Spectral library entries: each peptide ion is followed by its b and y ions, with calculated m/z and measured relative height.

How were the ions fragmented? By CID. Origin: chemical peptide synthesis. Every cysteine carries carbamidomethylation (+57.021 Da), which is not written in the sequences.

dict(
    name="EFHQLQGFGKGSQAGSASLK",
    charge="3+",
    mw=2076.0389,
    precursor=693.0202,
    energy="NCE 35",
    peak_list=[
    (253.153, 4, "y5(2+)"),
    (260.197, 27, "y2"),
    (277.118, 17, "b2"),
    (317.182, 5, "y7(2+)"),
    (328.164, 11, "b5(2+)"),
    (347.229, 36, "y3"),
    (381.211, 26, "y8(2+)"),
    (392.193, 9, "b6(2+)"),
    (414.177, 144, "b3"),
    (418.266, 41, "y4"),
    (453.238, 22, "y10(2+)"),
    (494.238, 36, "b8(2+)"),
    (505.298, 37, "y5"),
    (517.285, 91, "y11(2+)"),
    (542.236, 119, "b4"),
    (545.796, 402, "y12(2+)"),
    (562.320, 285, "y6"),
    (586.796, 41, "b10(2+)"),
    (615.307, 50, "b11(2+)"),
    (619.330, 143, "y13(2+)"),
    (633.357, 304, "y7"),
    (647.841, 861, "y14(2+)"),
    (655.320, 180, "b5"),
    (658.823, 72, "b12(2+)"),
    (711.870, 464, "y15(2+)"),
    (722.852, 28, "b13(2+)"),
    (758.371, 49, "b14(2+)"),
    (761.415, 137, "y8"),
    (768.412, 1000, "y16(2+)"),
    (783.378, 106, "b6"),
    (786.881, 18, "b15(2+)"),
    (830.397, 26, "b16(2+)"),
    (832.442, 991, "y17(2+)"),
    (840.400, 44, "b7"),
    (848.447, 165, "y9"),
    (865.916, 37, "b17(2+)"),
    (900.971, 401, "y18(2+)"),
    (905.469, 553, "y10"),
    (909.432, 79, "b18(2+)"),
    (965.974, 79, "b19(2+)"),
    (987.468, 86, "b8"),
    (1033.564, 25, "y11"),
    (1044.490, 76, "b9"),
    (1090.585, 44, "y12"),
    (1172.585, 11, "b10"),
    (1229.606, 1, "b11"),
    (1237.654, 3, "y13"),
    (1294.675, 17, "y14"),
    (1316.638, 4, "b12"),
    (1422.734, 2, "y15")
]
)

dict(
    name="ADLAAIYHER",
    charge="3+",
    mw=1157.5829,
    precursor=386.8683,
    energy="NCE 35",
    peak_list=[
    (175.119, 19, "y1"),
    (187.071, 232, "b2"),
    (221.114, 6, "y3(2+)"),
    (300.155, 83, "b3"),
    (302.646, 48, "y4(2+)"),
    (304.162, 14, "y2"),
    (359.188, 84, "y5(2+)"),
    (371.193, 33, "b4"),
    (394.706, 539, "y6(2+)"),
    (428.222, 2, "b8(2+)"),
    (430.225, 646, "y7(2+)"),
    (441.220, 18, "y3"),
    (442.230, 11, "b5"),
    (486.767, 1000, "y8(2+)"),
    (544.280, 266, "y9(2+)"),
    (555.314, 5, "b6"),
    (604.284, 47, "y4"),
    (717.368, 4, "y5"),
    (718.377, 2, "b7"),
    (788.405, 3, "y6"),
    (859.442, 1, "y7")
]
)

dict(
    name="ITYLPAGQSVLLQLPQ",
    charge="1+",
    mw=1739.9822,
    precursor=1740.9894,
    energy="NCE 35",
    peak_list=[
    (491.286, 1, "b4"),
    (659.376, 16, "b6"),
    (711.440, 2, "y6"),
    (844.456, 16, "b8"),
    (897.540, 10, "y8"),
    (1030.557, 34, "b10"),
    (1082.620, 2, "y10"),
    (1143.641, 73, "b11"),
    (1153.658, 3, "y11"),
    (1250.710, 75, "y12"),
    (1256.725, 104, "b12"),
    (1363.794, 10, "y13"),
    (1384.783, 307, "b13"),
    (1497.868, 1000, "b14"),
    (1594.920, 19, "b15"),
    (1627.905, 4, "y15")
]
)

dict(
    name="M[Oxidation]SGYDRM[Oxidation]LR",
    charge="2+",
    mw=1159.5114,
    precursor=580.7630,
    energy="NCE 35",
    peak_list=[
    (175.119, 100, "y1"),
    (235.075, 70, "b2"),
    (288.203, 65, "y2"),
    (292.096, 62, "b3"),
    (296.173, 648, "y4(2+)"),
    (353.687, 15, "y5(2+)"),
    (363.647, 16, "b6(2+)"),
    (435.219, 190, "y6(2+)"),
    (435.238, 190, "y3"),
    (437.165, 26, "b7(2+)"),
    (455.159, 71, "b4"),
    (463.729, 202, "y7(2+)"),
    (493.707, 37, "b8(2+)"),
    (507.245, 161, "y8(2+)"),
    (570.186, 1000, "b5"),
    (591.340, 800, "y4"),
    (706.366, 19, "y5"),
    (726.288, 63, "b6"),
    (869.430, 24, "y6"),
    (873.323, 65, "b7"),
    (926.451, 6, "y7"),
    (986.407, 250, "b8"),
    (1013.483, 8, "y8")
]
)

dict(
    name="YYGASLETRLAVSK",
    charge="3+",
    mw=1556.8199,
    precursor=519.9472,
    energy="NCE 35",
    peak_list=[
    (147.113, 1, "y1"),
    (167.110, 1, "y3(2+)"),
    (234.145, 2, "y2"),
    (259.171, 1, "y5(2+)"),
    (327.134, 88, "b2"),
    (333.213, 2, "y3"),
    (337.221, 1, "y6(2+)"),
    (384.155, 10, "b3"),
    (387.745, 21, "y7(2+)"),
    (404.250, 3, "y4"),
    (452.267, 7, "y8(2+)"),
    (455.193, 7, "b4"),
    (508.809, 16, "y9(2+)"),
    (542.225, 1, "b5"),
    (552.325, 24, "y10(2+)"),
    (577.796, 3, "b10(2+)"),
    (587.843, 31, "y11(2+)"),
    (613.314, 3, "b11(2+)"),
    (616.354, 1000, "y12(2+)"),
    (655.309, 5, "b6"),
    (662.848, 2, "b12(2+)"),
    (673.436, 5, "y6"),
    (697.886, 116, "y13(2+)"),
    (706.364, 3, "b13(2+)"),
    (774.483, 2, "y7"),
    (784.351, 3, "b7"),
    (885.399, 1, "b8"),
    (903.526, 1, "y8"),
    (1041.500, 1, "b9"),
    (1103.642, 1, "y10"),
    (1174.679, 1, "y11")
]
)

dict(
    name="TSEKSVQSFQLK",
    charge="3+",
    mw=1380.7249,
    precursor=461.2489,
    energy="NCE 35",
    peak_list=[
    (130.602, 1, "y2(2+)"),
    (147.113, 8, "y1"),
    (189.087, 141, "b2"),
    (223.616, 2, "b4(2+)"),
    (260.197, 17, "y2"),
    (267.132, 2, "b5(2+)"),
    (268.166, 13, "y4(2+)"),
    (311.682, 42, "y5(2+)"),
    (316.666, 24, "b6(2+)"),
    (318.130, 6, "b3"),
    (375.711, 89, "y6(2+)"),
    (380.695, 153, "b7(2+)"),
    (388.255, 35, "y3"),
    (424.211, 29, "b8(2+)"),
    (425.245, 24, "y7(2+)"),
    (446.225, 15, "b4"),
    (468.761, 6, "y8(2+)"),
    (532.809, 59, "y9(2+)"),
    (533.257, 70, "b5"),
    (535.324, 89, "y4"),
    (561.775, 10, "b10(2+)"),
    (597.330, 1000, "y10(2+)"),
    (618.317, 12, "b11(2+)"),
    (622.356, 458, "y5"),
    (632.325, 205, "b6"),
    (640.846, 458, "y11(2+)"),
    (750.414, 68, "y6"),
    (760.384, 23, "b7"),
    (847.416, 3, "b8"),
    (849.483, 1, "y7"),
    (936.515, 12, "y8"),
    (994.484, 1, "b9"),
    (1064.610, 1, "y9"),
    (1122.543, 1, "b10")
]
)